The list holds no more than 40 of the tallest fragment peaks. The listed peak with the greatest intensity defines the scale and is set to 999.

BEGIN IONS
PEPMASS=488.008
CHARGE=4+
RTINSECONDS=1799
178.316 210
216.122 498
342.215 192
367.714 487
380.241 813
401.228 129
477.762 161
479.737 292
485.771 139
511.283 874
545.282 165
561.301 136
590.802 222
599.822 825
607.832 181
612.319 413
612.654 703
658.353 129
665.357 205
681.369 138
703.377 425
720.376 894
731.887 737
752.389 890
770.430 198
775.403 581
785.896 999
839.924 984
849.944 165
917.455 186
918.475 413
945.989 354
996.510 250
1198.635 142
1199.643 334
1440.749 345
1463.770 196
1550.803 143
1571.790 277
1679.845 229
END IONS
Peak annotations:
| m/z | ion |
|---|---|
| 380.24 | c3 |
| 401.23 | z3 |
| 477.76 | z9^2 |
| 485.77 | y9^2 |
| 511.28 | c4 |
| 545.28 | z5 |
| 561.30 | y5 |
| 590.80 | c11^2 |
| 599.82 | z11^2 |
| 607.83 | y11^2 |
| 612.32 | c17^3 |
| 612.65 | c17^3 isotope |
| 658.35 | y6 |
| 665.36 | c6 |
| 703.38 | c13^2 |
| 720.38 | z14^2 |
| 731.89 | c14^2 |
| 752.39 | c7 |
| 770.43 | z7 |
| 775.40 | c15^2 |
| 785.90 | z15^2 |
| 839.92 | c16^2 |
| 849.94 | z16^2 |
| 996.51 | c9 |
| 1198.64 | z11 |
| 1199.64 | z11+1 |
| 1440.75 | z14+1 |
| 1571.79 | z15+1 |
Matches:
1. HPKMGPSFPSPKPGSERL (confidence 0.99)
Share of listed intensity explained: 79% | Bonds covered: 13 of 17 | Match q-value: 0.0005 | Source protein: Nectin-2 (NECTIN2, Q92692) | Taxon: Homo sapiens | Stretches of unproven order: H1-P2, G5-P6, F8-P9, S10-P11

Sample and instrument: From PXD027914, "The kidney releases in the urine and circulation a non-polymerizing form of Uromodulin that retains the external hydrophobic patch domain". This one is from Homo sapiens. Sample conditions: method: Orbitrap Fusion Lumos, chymotrypsin digest, EThcD. Proteolytic enzyme: chymotrypsin. Fragmentation method: EThcD.